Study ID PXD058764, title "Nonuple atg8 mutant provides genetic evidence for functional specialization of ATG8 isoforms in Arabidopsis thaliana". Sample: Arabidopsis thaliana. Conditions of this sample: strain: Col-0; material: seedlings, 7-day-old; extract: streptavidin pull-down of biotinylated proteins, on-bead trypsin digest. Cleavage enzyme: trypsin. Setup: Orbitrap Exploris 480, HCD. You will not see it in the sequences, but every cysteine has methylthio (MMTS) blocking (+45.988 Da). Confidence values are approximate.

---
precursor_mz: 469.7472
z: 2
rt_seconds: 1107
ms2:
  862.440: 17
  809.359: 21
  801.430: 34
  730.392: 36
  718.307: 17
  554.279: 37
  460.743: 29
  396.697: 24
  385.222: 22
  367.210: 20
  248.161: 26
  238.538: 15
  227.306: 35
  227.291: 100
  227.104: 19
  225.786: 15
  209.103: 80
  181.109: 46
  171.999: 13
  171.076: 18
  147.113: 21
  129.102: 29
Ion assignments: 147.11 (y1), 248.16 (y2), 385.22 (y3), 730.39 (y6), 801.43 (y7), 209.10 (b2), 554.28 (b5), 396.70 (b7^2), 129.10 (y1-H2O), 367.21 (y3-H2O), 181.11 (a2), 460.74 (parent-H2O^2)
Putative peptide: HATIMHTK (near certain, 99%)
Modifications: none
Elemental formula: C40H67N13O11S
Theoretical neutral mass: 937.4804 Da
Explained intensity: 60%
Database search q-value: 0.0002
Observed mass: 937.480 Da
Residues whose order the peaks leave open: T3-M5